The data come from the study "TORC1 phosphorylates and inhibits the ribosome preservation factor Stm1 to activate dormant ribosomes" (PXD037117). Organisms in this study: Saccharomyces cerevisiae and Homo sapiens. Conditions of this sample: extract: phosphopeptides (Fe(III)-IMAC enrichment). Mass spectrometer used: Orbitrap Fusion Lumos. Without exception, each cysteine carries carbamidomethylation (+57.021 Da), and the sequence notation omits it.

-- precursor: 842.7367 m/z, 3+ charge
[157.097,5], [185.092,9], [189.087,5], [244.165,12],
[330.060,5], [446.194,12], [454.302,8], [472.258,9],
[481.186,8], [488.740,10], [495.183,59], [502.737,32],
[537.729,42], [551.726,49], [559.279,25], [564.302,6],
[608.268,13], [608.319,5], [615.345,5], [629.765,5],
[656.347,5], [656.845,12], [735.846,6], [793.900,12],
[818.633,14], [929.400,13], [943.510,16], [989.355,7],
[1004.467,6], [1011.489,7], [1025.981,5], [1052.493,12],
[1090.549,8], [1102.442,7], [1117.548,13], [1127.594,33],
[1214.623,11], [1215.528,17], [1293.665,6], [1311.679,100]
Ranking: unidentified
Precursor neutral mass: 2525.188 Da